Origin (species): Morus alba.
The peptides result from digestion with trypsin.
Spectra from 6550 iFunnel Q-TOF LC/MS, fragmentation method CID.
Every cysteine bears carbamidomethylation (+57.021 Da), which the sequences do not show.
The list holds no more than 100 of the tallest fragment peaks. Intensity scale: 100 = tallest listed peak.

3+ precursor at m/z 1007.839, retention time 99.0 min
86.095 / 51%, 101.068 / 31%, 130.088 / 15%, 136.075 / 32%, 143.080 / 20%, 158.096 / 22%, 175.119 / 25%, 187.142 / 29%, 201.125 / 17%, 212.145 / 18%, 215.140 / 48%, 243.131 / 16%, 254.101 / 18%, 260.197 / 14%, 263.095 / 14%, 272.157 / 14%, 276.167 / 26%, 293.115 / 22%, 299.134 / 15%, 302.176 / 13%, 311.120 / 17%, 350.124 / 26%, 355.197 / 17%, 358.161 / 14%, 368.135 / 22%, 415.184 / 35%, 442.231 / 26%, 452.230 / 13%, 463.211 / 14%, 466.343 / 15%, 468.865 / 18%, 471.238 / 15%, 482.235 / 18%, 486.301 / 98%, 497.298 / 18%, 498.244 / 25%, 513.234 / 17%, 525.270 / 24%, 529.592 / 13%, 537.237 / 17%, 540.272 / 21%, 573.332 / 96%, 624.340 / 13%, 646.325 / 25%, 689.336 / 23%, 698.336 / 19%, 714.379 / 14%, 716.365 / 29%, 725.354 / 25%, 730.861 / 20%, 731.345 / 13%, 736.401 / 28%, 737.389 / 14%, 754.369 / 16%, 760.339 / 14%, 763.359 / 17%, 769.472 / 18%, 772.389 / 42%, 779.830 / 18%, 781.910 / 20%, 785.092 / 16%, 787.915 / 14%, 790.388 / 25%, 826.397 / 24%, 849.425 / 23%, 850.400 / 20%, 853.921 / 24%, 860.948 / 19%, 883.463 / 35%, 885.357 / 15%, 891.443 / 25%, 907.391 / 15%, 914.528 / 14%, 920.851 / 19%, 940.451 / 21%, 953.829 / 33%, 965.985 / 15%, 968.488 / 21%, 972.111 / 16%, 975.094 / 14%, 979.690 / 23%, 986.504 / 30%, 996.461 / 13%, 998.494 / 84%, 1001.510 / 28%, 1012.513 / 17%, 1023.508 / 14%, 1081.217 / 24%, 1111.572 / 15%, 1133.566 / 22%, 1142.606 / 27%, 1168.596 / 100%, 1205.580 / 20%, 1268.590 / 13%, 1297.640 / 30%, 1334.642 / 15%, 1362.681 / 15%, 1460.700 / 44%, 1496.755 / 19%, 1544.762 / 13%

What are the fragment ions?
[(175.12, "y1"), (276.17, "y2"), (486.30, "y4"), (573.33, "y5"), (736.40, "y6"), (883.46, "y7"), (442.23, "y7 2+"), (998.49, "y8"), (1111.57, "y9"), (1168.60, "y10"), (1297.64, "y11"), (1460.70, "y12"), (730.86, "y12 2+"), (215.14, "b2"), (302.18, "b3"), (689.34, "b7"), (790.39, "b8"), (891.44, "b9"), (1133.57, "b11"), (772.39, "b8-H2O"), (986.50, "b10-H2O"), (1544.76, "b15-NH3"), (187.14, "a2"), (243.13, "int(IE)"), (293.12, "int(YE)"), (358.16, "int(EID)"), (415.18, "int(EGID)"), (86.10, "imm(L/I)"), (136.08, "imm(Y)")]

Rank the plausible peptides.
1) TLSSTAQTTIEIDSLYEGIDFYSPITR	99%

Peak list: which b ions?
b2, b3, b7, b8, b9 and b11.

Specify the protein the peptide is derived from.
Heat shock 70 kDa protein 4 (L484_026318, W9R8D4, Morus notabilis), residues 279 to 305.